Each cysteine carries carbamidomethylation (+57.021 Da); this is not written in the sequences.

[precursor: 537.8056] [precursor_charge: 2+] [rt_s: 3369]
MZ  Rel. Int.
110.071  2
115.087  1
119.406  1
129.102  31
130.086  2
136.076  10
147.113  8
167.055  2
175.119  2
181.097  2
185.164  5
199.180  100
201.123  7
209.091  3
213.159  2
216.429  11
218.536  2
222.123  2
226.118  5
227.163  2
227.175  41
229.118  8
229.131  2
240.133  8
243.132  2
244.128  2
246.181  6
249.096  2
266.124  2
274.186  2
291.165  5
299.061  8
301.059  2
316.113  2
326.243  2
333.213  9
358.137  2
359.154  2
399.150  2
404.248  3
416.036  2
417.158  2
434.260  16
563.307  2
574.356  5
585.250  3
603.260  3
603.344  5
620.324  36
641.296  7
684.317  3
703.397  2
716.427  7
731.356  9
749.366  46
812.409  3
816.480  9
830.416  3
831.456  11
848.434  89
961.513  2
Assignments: 129.102 y1-H2O, 130.086 y1-NH3, 147.113 y1, 185.164 internal IV-CO, 199.180 a2, 201.123 internal VE-CO, 213.159 internal IV, 227.175 b2, 229.118 internal VE, 246.181 y2, 316.113 internal EGE, 326.243 b3, 333.213 y3, 417.158 internal EGET, 434.260 y4, 563.307 y5, 620.324 y6, 731.356 y7-H2O, 749.366 y7, 830.416 y8-H2O, 848.434 y8, 961.513 y9
Suggested sequence: LIVEGETSVK [secure]
Precursor error: -0.2 ppm | Explained intensity: 75% | Protein: DNA-directed RNA polymerase subunit beta' (rpoC, B9L7J7) | Precursor neutral mass: 1073.597 Da

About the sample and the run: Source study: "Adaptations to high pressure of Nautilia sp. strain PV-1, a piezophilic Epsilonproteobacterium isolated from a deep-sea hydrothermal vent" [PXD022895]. Species of origin: Nautilia sp. PV-1. Cells lysed in Laemmli buffer with sonication and urea, SDS-PAGE gel bands trypsin-digested, peptides desalted on a precolumn and separated on a 75 µm nano column; label-free spectral counting on Q Exactive HF with nanoelectrospray. Experimental condition: strain: PV-1; material: cells; genome: NZ_CP026530. The digestion used trypsin. The instrument was Q Exactive HF.